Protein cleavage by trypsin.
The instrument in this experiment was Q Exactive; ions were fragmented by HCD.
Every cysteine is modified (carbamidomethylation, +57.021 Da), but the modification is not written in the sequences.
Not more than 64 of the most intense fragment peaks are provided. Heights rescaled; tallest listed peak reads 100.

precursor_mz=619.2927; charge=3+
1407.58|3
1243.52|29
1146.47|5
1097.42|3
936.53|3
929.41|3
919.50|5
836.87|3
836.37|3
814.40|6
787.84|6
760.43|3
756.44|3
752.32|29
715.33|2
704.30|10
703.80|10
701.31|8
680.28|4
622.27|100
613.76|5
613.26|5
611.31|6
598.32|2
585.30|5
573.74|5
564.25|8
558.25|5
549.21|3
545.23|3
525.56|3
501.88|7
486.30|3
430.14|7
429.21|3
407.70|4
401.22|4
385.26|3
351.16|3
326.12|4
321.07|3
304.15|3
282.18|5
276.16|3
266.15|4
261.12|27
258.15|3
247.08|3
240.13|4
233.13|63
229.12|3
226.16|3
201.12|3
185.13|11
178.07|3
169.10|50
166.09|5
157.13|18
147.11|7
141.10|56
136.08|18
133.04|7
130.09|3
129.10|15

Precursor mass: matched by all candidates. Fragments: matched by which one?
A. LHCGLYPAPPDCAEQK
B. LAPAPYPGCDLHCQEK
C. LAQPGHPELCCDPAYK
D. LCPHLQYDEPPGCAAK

It's B: LAPAPYPGCDLHCQEK.

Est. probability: 0.99
Ions assigned: 147.11 y1, 276.16 y2, 564.25 y4, 701.31 y5, 351.16 y5^2, 814.40 y6, 407.70 y6^2, 929.41 y7, 545.23 y8^2, 1146.47 y9, 573.74 y9^2, 1243.52 y10, 622.27 y10^2, 703.80 y11^2, 752.32 y12^2, 787.84 y13^2, 525.56 y13^3, 836.37 y14^2, 185.13 b2, 282.18 b3, 129.10 y1-18, 130.09 y1-17, 258.15 y2-18, 613.26 y10-18^2, 613.76 y10-17^2, 157.13 a2, 141.10 int(AP-28), 169.10 int(AP), 201.12 int(DL-28), 229.12 int(DL), 233.13 int(PY-28), 240.13 int(APA), 261.12 int(PY), 266.15 int(PAP), 429.21 int(PAPY), 430.14 int(PGCD), 680.28 int(PGCDLH), 133.04 immonium C(cam), 136.08 immonium Y, 704.30 y11^2 isotope, 836.87 y14^2 isotope